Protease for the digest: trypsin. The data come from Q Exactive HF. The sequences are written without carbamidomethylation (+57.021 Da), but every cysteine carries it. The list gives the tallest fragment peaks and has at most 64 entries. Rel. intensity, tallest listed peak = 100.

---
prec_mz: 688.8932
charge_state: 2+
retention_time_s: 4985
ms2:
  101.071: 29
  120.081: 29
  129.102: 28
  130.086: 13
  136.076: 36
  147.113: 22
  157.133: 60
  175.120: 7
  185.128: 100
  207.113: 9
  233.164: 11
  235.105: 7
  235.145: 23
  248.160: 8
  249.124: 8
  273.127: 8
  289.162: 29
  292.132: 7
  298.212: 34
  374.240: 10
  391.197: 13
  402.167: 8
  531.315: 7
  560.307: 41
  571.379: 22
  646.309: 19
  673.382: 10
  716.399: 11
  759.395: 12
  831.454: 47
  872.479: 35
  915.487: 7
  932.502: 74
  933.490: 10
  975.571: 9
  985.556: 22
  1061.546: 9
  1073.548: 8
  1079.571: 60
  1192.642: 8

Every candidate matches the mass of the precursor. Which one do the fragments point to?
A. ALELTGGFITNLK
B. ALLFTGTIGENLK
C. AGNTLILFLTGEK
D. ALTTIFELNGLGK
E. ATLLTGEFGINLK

The answer is ALLFTGTIGENLK, option B.

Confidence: 99%
What each peak is: 120.081 immonium F | 129.102 y1-H2O | 130.086 y1-NH3 | 147.113 y1 | 157.133 a2 | 185.128 b2 | 249.124 internal FT | 298.212 b3 | 374.240 y3 | 560.307 y5 | 673.382 y6 | 831.454 y8 | 915.487 y9-NH3 | 932.502 y9 | 1061.546 y10-H2O | 1079.571 y10 | 1192.642 y11